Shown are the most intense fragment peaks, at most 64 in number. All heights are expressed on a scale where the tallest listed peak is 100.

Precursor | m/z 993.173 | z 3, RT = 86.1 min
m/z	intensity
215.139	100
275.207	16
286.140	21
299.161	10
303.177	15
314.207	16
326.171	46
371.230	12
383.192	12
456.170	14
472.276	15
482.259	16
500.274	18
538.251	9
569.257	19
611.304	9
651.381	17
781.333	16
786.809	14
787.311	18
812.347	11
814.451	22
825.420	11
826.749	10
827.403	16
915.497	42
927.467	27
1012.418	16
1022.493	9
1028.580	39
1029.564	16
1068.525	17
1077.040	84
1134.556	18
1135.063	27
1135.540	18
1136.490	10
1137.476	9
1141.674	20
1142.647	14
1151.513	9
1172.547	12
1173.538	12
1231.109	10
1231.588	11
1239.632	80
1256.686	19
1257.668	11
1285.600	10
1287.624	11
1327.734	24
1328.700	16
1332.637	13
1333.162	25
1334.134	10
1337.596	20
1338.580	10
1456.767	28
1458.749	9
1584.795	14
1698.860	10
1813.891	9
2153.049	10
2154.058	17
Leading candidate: TLVGEPLDPDQDLQEADILTYNYVKK
Posterior probability: 0.99
Alternative assignments: none in contention
Mods: none; Calculated monoisotopic mass: 2976.4968 Da; Backbone bonds with an ion: 16 of 25; Source protein: HECT domain E3 ubiquitin protein ligase 4 (Hectd4, E9Q2E4); Species: Mus musculus; Measured neutral mass: 2976.497 Da; Order taken from the database: T1-L2, P6-L7, P9-L13, N22-V24
Fragment ions: [(275.207, "y2"), (651.381, "y5"), (814.451, "y6"), (915.497, "y7"), (1028.580, "y8"), (1141.674, "y9"), (1256.686, "y10"), (1327.734, "y11"), (1456.767, "y12"), (1584.795, "y13"), (2153.049, "y18"), (1077.040, "y18++"), (1134.556, "y19++"), (1239.632, "y21++"), (1332.637, "y23++"), (215.139, "b2"), (314.207, "b3"), (371.230, "b4"), (500.274, "b5"), (825.420, "b8"), (1068.525, "y18-NH3++"), (1231.109, "y21-NH3++"), (482.259, "b5-H2O"), (472.276, "a5"), (286.140, "internal VGE"), (326.171, "internal PLD"), (383.192, "internal VGEP"), (456.170, "internal DPDQ"), (538.251, "internal PLDPD"), (569.257, "internal PDQDL"), (1135.063, "y19++ isotope"), (2154.058, "y18 isotope")]

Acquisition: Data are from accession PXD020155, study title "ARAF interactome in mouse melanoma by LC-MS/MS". Sample organism: Mus musculus. Recorded for this sample: strain: NRAS-mutated mouse melanoma cells; material: cultured melanoma cells; medium: HAM F-12 with 10% fetal bovine serum; extract: anti-ARAF immunoprecipitation, on-bead tryptic digest. For digestion, trypsin was used. MS2 spectra: HCD, acquired on Q Exactive HF-X.